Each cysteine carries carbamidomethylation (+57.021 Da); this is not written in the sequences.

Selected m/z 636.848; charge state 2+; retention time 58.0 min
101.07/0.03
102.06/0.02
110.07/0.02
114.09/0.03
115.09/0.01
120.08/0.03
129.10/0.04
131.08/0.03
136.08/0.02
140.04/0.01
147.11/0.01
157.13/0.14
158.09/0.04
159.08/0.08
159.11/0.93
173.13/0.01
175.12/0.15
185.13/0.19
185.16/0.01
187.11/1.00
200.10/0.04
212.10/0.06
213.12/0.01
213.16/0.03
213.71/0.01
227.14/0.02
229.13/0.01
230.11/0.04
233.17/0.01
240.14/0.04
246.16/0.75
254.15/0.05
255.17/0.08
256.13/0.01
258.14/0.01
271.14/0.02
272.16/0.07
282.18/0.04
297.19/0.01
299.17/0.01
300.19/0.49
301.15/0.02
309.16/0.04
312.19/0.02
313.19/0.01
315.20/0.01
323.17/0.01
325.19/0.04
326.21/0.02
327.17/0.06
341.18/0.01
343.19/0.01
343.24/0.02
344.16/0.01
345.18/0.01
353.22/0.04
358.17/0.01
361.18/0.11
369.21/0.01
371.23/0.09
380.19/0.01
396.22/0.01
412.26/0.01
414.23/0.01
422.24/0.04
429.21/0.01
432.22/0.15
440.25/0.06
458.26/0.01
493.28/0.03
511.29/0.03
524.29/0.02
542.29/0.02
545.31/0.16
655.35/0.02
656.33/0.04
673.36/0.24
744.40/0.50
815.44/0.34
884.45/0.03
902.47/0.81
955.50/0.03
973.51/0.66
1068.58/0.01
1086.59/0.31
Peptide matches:
- SVLASAAQLADAR (prob. 99%)
Molecular formula: C53H93N17O19
Explained intensity: 90%
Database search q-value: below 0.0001
Neutral mass: 1271.681 Da
Fragment assignments:
101.07: imm. Q
131.08: int(AS-CO)
157.13: int(LA-CO)
158.09: y1-NH3
159.08: int(AS)
159.11: a2
175.12: y1
185.13: int(LA)
185.16: int(VL-CO)
187.11: b2
200.10: int(AQ)
212.10: int(ASA-H2O)
213.16: int(VL)
229.13: y2-NH3
230.11: int(ASA)
246.16: y2
254.15: int(LAS-H2O)
271.14: int(AAQ)
272.16: int(LAS)
282.18: b3-H2O
300.19: b3
301.15: int(ASAA)
313.19: int(AQL)
343.19: int(LASA)
343.24: a4
344.16: y3-NH3
353.22: b4-H2O
358.17: int(SAAQ)
361.18: y3
371.23: b4
432.22: y4
440.25: b5-H2O
458.26: b5
511.29: b6-H2O
545.31: y5
655.35: y6-H2O
656.33: y6-NH3
673.36: y6
744.40: y7
815.44: y8
902.47: y9
955.50: y10-H2O
973.51: y10
1068.58: y11-H2O
1086.59: y11

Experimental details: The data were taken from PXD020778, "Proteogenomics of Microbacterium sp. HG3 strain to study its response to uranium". Sample: Microbacterium sp. Experimental condition: strain: HG3. Enzymatic digestion was performed using trypsin. Recorded on Q Exactive HF.